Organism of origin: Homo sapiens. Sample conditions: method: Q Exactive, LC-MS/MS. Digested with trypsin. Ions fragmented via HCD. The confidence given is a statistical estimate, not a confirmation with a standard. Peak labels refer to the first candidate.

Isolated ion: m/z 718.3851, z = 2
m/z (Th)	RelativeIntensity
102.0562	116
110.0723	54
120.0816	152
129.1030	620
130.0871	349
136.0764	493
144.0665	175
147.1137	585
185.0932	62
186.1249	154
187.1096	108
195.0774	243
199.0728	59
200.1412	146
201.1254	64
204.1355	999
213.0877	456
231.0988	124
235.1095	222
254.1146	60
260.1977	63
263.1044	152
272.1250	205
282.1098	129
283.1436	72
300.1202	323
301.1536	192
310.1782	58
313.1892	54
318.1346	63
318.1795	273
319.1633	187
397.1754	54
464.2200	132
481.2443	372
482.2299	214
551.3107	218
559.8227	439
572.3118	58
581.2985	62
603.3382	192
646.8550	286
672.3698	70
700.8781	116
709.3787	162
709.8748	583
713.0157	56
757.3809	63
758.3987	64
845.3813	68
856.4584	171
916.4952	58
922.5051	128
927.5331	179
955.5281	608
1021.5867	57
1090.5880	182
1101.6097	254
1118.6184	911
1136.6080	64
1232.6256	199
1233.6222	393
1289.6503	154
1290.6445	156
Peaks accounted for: 147.11 [y1]; 204.14 [y2]; 318.18 [y3]; 481.24 [y4]; 1021.59 [y9]; 559.82 [y10 2+]; 603.34 [y11 2+]; 646.86 [y12 2+]; 144.07 [b1]; 231.10 [b2]; 318.13 [b3]; 757.38 [b7]; 856.46 [b8]; 955.53 [b9]; 1232.63 [b11]; 1289.65 [b12]; 129.10 [y1-H2O]; 130.09 [y1-NH3]; 186.12 [y2-H2O]; 187.11 [y2-NH3]; 301.15 [y3-NH3]; 464.22 [y4-NH3]; 1101.61 [y10-NH3]; 551.31 [y10-NH3 2+]; 213.09 [b2-H2O]; 300.12 [b3-H2O]; 397.18 [b4-H2O]; 927.53 [a9]; 709.38 [prec-H2O 2+]; 709.87 [prec-NH3 2+]; 185.09 [int SP]; 254.11 [int SSP-H2O]; 272.13 [int SSP]; 136.08 [imm(Y)]; 1290.64 [b12 iso1]
Peptide: (ac)-TSSPVSRVVYNGK [very strong, 99%]
Modified residues: acetylation on the N-terminus; Chemical formula: C62H102N18O21; Monoisotopic mass: 1434.7467 Da; Precursor error: +6.2 ppm; Matched intensity: 69%; Taxon: Homo sapiens; Stretches of unproven order: V5-R7